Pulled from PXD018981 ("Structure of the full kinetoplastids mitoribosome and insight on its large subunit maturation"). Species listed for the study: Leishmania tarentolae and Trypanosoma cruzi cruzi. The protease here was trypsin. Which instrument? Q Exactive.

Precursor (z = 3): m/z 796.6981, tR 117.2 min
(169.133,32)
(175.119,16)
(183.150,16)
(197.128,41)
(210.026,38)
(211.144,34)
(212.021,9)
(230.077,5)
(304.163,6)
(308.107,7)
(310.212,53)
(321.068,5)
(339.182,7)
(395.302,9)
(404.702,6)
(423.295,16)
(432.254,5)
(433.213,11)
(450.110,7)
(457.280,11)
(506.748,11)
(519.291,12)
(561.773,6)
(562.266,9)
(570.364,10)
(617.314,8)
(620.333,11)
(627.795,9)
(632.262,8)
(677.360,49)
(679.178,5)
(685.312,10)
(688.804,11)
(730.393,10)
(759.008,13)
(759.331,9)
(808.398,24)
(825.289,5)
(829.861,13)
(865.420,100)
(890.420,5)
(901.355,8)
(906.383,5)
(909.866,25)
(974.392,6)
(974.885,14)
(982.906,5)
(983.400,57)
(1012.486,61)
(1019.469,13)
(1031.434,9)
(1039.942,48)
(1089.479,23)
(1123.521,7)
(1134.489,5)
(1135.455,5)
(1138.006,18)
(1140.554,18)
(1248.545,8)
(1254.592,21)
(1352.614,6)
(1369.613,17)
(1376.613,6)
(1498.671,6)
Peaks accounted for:
- 169.133: internal PV-CO
- 175.119: y1
- 183.150: a2
- 197.128: internal PV
- 211.144: b2
- 230.077: internal N[+0.9840]N
- 304.163: y2
- 308.107: internal FC[+57.0215]
- 310.212: b3
- 321.068: internal C[+57.0215]C[+57.0215]
- 339.182: y6++
- 395.302: a4
- 404.702: y7++
- 423.295: b4
- 432.254: y3
- 433.213: y8++
- 450.110: internal C[+57.0215]C[+57.0215]E
- 457.280: internal PVIF
- 506.748: y9++
- 519.291: y4
- 561.773: y10-H2O++
- 562.266: y10-NH3++
- 570.364: b5
- 617.314: internal PVIFC[+57.0215]
- 620.333: y5
- 627.795: y11++
- 677.360: y6
- 685.312: y12++
- 730.393: b6
- 759.008: y19+++
- 808.398: y7
- 829.861: y14++
- 865.420: y8
- 890.420: b7
- 901.355: y15-NH3++
- 909.866: y15++
- 974.392: y16-H2O++
- 974.885: y16-NH3++
- 983.400: y16++
- 1012.486: y9
- 1019.469: b8
- 1031.434: y17-NH3++
- 1039.942: y17++
- 1089.479: y18++
- 1123.521: y10-NH3
- 1134.489: b9
- 1138.006: y19++
- 1140.554: y10
- 1248.545: b10
- 1254.592: y11
- 1352.614: y12-NH3
- 1369.613: y12
- 1376.613: b11
- 1498.671: y13
Suggested sequence: IPVIFC[+57.0215]C[+57.0215]EN[+0.9840]NQFGMGTSKER, 0.98
Molecular formula: C101H158N28O33S3
Precursor error: +0.7 ppm
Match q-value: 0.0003
Precursor neutral mass: 2387.072 Da
Stretches of unproven order: none